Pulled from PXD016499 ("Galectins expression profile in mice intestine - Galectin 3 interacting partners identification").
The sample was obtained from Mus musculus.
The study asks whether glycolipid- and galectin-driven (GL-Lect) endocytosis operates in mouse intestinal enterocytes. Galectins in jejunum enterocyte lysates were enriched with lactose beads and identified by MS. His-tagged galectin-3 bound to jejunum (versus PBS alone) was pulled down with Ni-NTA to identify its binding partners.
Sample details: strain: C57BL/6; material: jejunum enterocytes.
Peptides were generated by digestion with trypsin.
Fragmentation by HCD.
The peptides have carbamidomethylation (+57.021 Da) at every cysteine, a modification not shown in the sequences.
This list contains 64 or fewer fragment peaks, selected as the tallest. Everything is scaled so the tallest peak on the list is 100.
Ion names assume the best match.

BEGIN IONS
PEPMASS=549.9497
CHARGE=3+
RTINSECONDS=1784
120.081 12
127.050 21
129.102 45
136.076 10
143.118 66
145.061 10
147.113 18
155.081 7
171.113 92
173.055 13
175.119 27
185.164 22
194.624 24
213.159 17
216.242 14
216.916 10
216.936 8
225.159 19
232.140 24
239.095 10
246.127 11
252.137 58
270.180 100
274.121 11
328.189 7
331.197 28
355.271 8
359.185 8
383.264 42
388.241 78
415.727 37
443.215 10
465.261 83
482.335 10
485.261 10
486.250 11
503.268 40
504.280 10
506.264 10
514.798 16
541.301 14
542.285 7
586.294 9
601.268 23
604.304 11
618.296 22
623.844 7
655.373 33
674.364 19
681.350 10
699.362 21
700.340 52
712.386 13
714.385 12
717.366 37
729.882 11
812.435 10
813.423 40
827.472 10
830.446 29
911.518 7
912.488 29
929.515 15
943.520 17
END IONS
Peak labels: 147.113 (y1) | 331.197 (y3) | 655.373 (y6) | 328.189 (y6 2+) | 623.844 (y11 2+) | 674.364 (y12 2+) | 173.055 (b2) | 129.102 (y1-H2O) | 541.301 (y5-NH3) | 729.882 (y13-NH3 2+) | 586.294 (b11-H2O 2+) | 145.061 (a2) | 120.081 (Imm-F)
Sequences that fit:
1) GDQTQSTFKPVQPSK, probability 90%
Mods: none; Chemical formula: C71H114N20O25; Calculated mass: 1646.8264 Da; Precursor error: +0.5 ppm; Bond coverage: 6 of 14; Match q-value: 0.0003; Protein match: E3 ubiquitin/ISG15 ligase TRIM25 (Trim25, Q61510); Protein positions: 368-382